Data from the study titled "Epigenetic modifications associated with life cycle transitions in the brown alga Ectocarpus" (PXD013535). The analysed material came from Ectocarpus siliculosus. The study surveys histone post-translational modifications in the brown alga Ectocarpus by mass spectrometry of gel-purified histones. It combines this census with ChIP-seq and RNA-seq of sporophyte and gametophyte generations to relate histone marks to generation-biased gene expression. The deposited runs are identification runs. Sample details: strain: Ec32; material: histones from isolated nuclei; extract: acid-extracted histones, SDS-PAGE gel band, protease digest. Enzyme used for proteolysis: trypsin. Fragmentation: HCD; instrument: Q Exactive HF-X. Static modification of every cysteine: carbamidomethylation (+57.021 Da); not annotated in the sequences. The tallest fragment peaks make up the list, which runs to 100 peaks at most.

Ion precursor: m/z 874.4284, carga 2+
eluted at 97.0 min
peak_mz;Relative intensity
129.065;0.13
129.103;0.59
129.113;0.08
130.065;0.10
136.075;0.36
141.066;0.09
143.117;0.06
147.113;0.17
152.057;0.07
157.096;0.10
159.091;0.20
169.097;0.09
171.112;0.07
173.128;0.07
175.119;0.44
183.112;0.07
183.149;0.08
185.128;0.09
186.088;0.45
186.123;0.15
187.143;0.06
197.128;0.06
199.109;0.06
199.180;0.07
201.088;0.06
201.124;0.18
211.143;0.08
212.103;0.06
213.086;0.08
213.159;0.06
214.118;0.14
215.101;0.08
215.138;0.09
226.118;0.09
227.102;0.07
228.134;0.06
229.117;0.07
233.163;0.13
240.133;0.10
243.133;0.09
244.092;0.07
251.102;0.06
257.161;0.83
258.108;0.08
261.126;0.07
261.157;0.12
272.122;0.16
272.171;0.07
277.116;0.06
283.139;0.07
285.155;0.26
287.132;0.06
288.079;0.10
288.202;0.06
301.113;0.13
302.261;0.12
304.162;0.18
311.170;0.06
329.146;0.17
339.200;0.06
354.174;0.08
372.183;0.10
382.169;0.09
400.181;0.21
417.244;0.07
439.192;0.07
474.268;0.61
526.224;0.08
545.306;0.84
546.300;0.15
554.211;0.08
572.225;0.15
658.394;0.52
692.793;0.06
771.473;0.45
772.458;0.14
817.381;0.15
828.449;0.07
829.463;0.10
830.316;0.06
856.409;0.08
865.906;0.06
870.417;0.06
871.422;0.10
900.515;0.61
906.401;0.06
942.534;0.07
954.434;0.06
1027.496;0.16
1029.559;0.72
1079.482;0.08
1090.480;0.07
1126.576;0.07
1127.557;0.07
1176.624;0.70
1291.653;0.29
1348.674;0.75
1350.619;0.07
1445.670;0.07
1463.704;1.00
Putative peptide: AGGVDGDFEELLAGLER (very strong)
Modifications: none
Precursor error: -0.1 ppm
Share of listed intensity explained: 66%
Protein: Transcription antitermination protein (Esi_0105_0045, D7FH57)
Neutral mass: 1746.842 Da
Residues the ladder does not order: A1-G2
Annotation:
129.065  b2
129.103  internal GV-CO
129.113  imm R
143.117  internal GL-CO
157.096  internal GV
171.112  internal GL
175.119  y1
185.128  internal LA
186.088  b3
214.118  internal GGV
215.101  internal VD
215.138  internal EL-CO
243.133  internal EL
257.161  a4
272.122  internal GVD
277.116  internal FE
285.155  b4
287.132  y2-NH3
304.162  y2
329.146  internal GGVD
382.169  b5-H2O
400.181  b5
417.244  y3
439.192  b6-H2O
474.268  y4
545.306  y5
572.225  b7
658.394  y6
771.473  y7
865.906  precursor-NH3^2+
900.515  y8
1029.559  y9
1090.480  b11
1176.624  y10
1291.653  y11
1348.674  y12
1463.704  y13